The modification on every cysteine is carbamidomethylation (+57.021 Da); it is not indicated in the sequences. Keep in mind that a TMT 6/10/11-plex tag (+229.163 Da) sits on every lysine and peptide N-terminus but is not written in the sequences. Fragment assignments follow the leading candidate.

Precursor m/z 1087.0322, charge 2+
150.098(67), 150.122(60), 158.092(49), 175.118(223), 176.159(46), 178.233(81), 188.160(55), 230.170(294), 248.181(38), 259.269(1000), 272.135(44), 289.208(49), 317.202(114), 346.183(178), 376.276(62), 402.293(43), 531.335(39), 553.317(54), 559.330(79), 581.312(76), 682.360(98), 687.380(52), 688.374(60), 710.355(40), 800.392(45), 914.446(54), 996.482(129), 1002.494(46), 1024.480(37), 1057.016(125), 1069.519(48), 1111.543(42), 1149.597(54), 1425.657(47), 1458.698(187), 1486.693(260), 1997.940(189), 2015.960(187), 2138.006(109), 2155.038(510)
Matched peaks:
175.12: y1
346.18: y3
687.38: y6
1149.60: y10
317.20: b1
559.33: b3
710.36: b4
1024.48: b7
1486.69: b11
158.09: y1-NH3
272.14: y2-NH3
289.21: a1
402.29: a2
531.34: a3
682.36: a4
996.48: a7
1458.70: a11
230.17: whole tag
Rank 1: SLEEGQEVSFEIVEGNR with a sodium ion in place of a proton (+21.982 Da); the site is not settled (confidence 40%); else something else (confidence 60%)
Observed mass: 2172.050 Da

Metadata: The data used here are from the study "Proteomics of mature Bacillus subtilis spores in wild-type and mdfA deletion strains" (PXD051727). Species sampled: Bacillus subtilis PY79. Sample details: strain: PY79; material: mature spores; extract: high pH reversed-phase peptide fraction; fraction: 1. The peptides come from proteins digested with trypsin. Source instrument: Orbitrap Fusion.